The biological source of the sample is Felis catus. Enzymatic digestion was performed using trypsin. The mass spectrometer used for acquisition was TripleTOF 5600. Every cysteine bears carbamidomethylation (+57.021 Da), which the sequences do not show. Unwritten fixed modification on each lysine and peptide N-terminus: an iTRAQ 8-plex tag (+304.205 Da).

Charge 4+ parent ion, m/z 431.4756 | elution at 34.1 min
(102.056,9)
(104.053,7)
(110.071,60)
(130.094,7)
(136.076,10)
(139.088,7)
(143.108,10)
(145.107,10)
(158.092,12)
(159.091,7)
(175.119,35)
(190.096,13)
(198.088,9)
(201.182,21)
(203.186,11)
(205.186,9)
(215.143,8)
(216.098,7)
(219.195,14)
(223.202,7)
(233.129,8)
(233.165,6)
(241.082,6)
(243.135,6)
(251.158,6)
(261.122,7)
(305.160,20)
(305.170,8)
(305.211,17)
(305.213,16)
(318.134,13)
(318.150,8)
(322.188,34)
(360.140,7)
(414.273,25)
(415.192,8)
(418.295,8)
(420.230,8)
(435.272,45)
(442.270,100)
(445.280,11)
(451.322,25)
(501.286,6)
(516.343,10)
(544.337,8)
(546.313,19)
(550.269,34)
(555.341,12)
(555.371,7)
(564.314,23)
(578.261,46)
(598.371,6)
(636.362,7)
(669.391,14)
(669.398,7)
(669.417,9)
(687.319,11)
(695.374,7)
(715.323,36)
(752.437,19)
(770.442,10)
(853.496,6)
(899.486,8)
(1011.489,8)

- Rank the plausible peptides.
  HLNTEEMEIFR
Match confidence: almost certain, 99%

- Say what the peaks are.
  immonium E at 102.056, immonium M at 104.053, immonium H at 110.071, y1-NH3 at 158.092, y1 at 175.119, int NT-H2O at 198.088, int NT at 216.098, int EI at 243.135, y2-NH3 at 305.160, tag ion at 305.213, y2 at 322.188, int TEE at 360.140, a1 at 414.273, y3 at 435.272, b1 at 442.270, y4 at 564.314, b3 at 669.398, b4-H2O at 752.437, b4 at 770.442, b5 at 899.486